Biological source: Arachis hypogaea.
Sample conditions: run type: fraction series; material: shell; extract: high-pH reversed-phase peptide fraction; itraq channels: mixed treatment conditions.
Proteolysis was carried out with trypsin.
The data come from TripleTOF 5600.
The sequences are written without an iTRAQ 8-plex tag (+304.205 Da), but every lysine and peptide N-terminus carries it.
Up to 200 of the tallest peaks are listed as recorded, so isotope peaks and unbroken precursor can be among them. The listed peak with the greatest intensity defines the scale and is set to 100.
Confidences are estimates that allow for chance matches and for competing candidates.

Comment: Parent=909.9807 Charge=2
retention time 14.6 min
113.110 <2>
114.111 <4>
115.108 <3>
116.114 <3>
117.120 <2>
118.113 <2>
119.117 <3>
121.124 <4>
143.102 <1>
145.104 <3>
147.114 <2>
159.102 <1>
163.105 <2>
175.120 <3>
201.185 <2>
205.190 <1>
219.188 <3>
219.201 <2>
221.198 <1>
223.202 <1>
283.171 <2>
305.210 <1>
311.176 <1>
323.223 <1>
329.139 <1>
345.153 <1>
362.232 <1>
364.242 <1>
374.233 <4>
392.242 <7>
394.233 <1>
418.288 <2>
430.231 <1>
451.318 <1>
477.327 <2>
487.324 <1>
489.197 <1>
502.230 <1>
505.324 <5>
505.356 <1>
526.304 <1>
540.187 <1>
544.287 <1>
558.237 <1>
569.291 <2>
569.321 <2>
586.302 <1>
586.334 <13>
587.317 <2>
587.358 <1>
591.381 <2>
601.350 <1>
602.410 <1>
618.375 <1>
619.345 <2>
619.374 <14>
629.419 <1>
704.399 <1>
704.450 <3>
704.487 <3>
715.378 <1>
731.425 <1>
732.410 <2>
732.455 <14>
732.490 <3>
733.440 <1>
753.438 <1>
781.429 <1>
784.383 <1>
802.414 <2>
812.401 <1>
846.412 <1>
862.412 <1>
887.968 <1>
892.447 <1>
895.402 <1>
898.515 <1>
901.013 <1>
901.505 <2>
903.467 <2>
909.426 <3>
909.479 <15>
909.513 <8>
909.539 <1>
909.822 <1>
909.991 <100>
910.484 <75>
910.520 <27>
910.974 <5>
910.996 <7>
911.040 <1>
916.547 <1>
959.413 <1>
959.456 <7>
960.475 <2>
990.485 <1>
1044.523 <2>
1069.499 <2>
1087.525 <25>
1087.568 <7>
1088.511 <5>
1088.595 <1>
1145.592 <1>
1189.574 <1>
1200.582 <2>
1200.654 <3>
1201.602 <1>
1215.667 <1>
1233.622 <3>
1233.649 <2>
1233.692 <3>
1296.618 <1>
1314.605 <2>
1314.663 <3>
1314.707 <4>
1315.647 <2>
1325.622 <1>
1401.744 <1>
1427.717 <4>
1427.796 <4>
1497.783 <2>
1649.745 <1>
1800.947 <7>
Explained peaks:
175.120,y1 +R
586.334,y6
715.378,y7 +E
802.414,y8 +S
903.467,y9 +T
990.485,y10 +S
1087.525,y11 +P
1314.663,y13 +NI
392.242,b1 +S
505.324,b2 +L
619.374,b3 +N
732.455,b4 +I
916.547,b6 +PS
1233.649,b9 +TSE
784.383,y8-H2O
487.324,b2-H2O
601.350,b3-H2O
898.515,b6-H2O
1215.667,b9-H2O
1427.717,b12-NH3
477.327,a2
591.381,a3
909.991,precursor(2+)
113.110,reporter ion
114.111,reporter ion
115.108,reporter ion
116.114,reporter ion
117.120,reporter ion
118.113,reporter ion
119.117,reporter ion
Best candidate: SLNIPSTSEPGGVTR
Assignment confidence: firm, 99%
Theoretical neutral mass: 1817.9790 Da; Intensity explained: 44%; Cleavages seen: 10 of 14; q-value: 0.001